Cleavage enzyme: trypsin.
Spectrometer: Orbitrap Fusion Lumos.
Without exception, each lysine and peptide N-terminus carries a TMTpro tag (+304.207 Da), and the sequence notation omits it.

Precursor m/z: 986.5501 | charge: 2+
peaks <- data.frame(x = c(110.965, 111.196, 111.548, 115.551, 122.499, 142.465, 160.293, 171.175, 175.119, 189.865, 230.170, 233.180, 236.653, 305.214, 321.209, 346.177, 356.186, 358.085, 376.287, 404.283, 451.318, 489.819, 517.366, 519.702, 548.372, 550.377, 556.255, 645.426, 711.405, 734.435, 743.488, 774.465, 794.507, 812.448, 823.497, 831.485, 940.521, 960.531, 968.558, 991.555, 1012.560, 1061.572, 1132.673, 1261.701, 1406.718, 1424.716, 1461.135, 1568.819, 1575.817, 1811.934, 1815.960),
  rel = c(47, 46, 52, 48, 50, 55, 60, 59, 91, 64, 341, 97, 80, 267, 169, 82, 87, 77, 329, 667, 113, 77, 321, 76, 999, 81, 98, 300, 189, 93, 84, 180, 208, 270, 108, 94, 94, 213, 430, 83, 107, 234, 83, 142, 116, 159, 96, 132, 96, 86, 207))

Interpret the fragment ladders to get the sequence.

With a charge of 2+, the precursor at m/z 986.5501 amounts to 1971.086 Da as a neutral molecule.

y ladder from the C-terminus, baseline water + proton = 19.018:
y1 451.318: +432.300 = K(+304.21)
y2 548.372: +97.054 = P
y3 711.405: +163.033 = M(+31.99)
y4 812.448: +101.043 = T
y6 1012.560: +200.112 = tentatively L/I + S, or T + V, order unknown
y ion 1568.819: +556.259 = an unresolved gap
Delta mass, final y ion to intact peptide (MH+): 403.27 = V with the terminal +304.21

From a start of one proton (1.007), the b ions read from the N-terminal end:
b1 404.283: +403.276 = V with the terminal +304.21
b2 517.366: +113.083 = L/I
b3 645.426: +128.060 = Q
b4 774.465: +129.039 = E
b5 831.485: +57.020 = G
b6 960.531: +129.046 = E
b7 1061.572: +101.041 = T
b9 1261.701: +200.129 = tentatively L/I + S, or T + V, order unknown
b10 1424.716: +163.015 = M(+31.99)
How far from the last b ion to MH+ minus water? 529.37 = tentatively K(+304.21) + P, order unknown

Across the two ladders, b 1061.572 to the complement of y 812.448: 99.08 = V

Assigned peptide VLQEGETVTM(diox)PK, theoretical mass 1971.084 Da. Caveat: nothing in these steps tells L from I.

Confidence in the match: strong, 90%
What each peak is: 305.21: intact tag, 376.29: a1, 404.28: b1, 451.32: y1, 517.37: b2, 548.37: y2, 645.43: b3, 711.41: y3, 774.47: b4, 812.45: y4, 831.49: b5, 960.53: b6, 1012.56: y6, 1061.57: b7, 1261.70: b9, 1406.72: b10-H2O, 1424.72: b10, 1568.82: y11